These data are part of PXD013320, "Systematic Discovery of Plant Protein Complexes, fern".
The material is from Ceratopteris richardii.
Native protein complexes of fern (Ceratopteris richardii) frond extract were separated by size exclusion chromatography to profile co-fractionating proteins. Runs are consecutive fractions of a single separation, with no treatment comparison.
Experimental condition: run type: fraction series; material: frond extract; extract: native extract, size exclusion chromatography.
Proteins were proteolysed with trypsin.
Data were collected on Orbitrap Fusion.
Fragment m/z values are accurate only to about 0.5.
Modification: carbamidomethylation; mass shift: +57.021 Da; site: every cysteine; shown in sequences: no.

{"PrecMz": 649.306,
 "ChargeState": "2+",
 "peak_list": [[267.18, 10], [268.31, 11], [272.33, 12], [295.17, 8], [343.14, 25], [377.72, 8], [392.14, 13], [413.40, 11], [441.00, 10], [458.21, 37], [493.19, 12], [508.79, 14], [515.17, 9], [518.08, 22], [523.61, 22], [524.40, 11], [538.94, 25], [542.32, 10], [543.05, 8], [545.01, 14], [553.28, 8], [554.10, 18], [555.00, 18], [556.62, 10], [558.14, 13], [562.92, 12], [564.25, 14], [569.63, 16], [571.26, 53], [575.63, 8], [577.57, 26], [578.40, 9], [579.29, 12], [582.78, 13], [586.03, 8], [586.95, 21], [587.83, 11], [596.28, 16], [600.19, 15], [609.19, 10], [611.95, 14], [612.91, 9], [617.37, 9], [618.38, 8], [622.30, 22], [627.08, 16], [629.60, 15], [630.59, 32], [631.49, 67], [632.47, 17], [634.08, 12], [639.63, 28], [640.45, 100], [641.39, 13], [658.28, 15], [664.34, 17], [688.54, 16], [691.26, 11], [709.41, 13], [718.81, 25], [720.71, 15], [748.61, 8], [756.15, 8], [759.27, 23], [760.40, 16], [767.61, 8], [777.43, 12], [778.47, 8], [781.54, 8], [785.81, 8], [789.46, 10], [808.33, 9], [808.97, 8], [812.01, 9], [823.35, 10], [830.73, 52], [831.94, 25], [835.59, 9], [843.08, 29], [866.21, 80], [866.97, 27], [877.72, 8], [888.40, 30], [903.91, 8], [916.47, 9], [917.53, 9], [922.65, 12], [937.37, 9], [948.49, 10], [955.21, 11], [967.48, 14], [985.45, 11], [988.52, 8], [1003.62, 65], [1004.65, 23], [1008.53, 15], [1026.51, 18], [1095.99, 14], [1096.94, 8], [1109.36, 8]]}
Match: FFDETSLDAPR, 0.99
Modified residues: none
Chemical formula: C58H84N14O20
Share of listed intensity explained: 28%
Backbone bonds with an ion: 9 of 10
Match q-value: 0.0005
Precursor neutral mass: 1296.597 Da
Order taken from the database: P10-R11
Fragment assignments: 640.45 -> parent-18^2; 1003.62 -> y9; 571.26 -> y5; 458.21 -> y4; 888.40 -> y8; 343.14 -> y3; 1004.65 -> y9 isotope; 759.27 -> y7; 622.30 -> b5-18; 1026.51 -> b9; 658.28 -> y6; 392.14 -> b3-18; 955.21 -> b8; 267.18 -> a2; 937.37 -> b8-18; 295.17 -> b2; 553.28 -> y5-18; 575.63 -> y10^2